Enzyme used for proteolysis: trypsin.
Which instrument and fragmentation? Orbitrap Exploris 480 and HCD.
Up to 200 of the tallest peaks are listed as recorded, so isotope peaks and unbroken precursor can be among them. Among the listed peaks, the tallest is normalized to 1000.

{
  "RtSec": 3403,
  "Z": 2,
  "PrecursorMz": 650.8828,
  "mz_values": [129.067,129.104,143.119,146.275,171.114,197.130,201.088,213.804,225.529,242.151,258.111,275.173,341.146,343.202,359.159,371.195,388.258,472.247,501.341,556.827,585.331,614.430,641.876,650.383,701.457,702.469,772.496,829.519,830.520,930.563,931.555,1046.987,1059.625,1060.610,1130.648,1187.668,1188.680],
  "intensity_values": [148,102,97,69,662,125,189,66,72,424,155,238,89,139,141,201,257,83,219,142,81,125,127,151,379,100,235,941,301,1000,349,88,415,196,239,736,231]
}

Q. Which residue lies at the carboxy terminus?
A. The residue is lysine (K).

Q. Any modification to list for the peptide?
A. The answer is no.

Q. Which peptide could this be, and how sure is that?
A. IGAETGASILLGAK
How sure: very high, 99%

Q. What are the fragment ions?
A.
129.067,int(GA)
129.104,y1-18
143.119,a2
171.114,b2
201.088,int(AE)
242.151,b3
258.111,int(GAE)
275.173,y3
343.202,a4
359.159,int(GAET)
371.195,b4
388.258,y4
472.247,b5
501.341,y5
556.827,y12-18^2+
585.331,y13-18^2+
614.430,y6
641.876,parent-18^2+
701.457,y7
772.496,y8
829.519,y9
830.520,y9 13C
930.563,y10
1130.648,y12
1187.668,y13
1188.680,y13 13C

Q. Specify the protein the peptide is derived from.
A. Dissimilatory-type sulfite reductase subunit alpha (dsrA, A0A4P6I528, Solidesulfovibrio carbinolicus), residues 319 to 332.

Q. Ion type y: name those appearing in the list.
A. y3, y4, y5, y6, y7, y8, y9, y10, y12 and y13.